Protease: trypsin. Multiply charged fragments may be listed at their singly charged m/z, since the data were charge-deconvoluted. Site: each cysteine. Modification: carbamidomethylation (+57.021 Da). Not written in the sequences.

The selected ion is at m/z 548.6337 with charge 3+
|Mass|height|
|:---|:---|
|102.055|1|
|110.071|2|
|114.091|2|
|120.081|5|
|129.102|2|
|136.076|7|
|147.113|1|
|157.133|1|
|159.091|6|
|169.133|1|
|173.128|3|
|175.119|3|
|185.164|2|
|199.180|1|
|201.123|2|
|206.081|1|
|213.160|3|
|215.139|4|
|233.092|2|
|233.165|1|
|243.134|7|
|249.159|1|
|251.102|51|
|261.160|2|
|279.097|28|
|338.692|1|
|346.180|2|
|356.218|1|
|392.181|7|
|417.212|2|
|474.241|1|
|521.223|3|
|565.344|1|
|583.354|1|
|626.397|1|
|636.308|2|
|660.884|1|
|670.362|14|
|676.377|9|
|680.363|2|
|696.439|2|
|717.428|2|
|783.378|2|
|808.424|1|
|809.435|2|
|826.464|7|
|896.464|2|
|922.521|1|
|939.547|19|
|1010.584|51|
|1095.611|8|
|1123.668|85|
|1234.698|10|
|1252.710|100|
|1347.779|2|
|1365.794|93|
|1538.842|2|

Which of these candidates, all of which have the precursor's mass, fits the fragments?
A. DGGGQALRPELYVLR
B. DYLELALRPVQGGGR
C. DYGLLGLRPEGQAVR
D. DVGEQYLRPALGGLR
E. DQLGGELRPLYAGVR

B = DYLELALRPVQGGGR. How many b and y ions does each candidate match? 1 for A, 13 for B, 3 for C, 1 for D and 1 for E.

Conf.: 99%
Ions assigned: imm. E (102.055) | imm. Y (136.076) | y1 (175.119) | int LE-28 (215.139) | int LE (243.134) | a2 (251.102) | b2 (279.097) | y4 (346.180) | int LEL (356.218) | b3 (392.181) | y5 (474.241) | b4 (521.223) | y7 (670.362) | y8-17 (809.435) | y8 (826.464) | y9-17 (922.521) | y9 (939.547) | y10 (1010.584) | y11 (1123.668) | y12-18 (1234.698) | y12 (1252.710) | y13-18 (1347.779) | y13 (1365.794)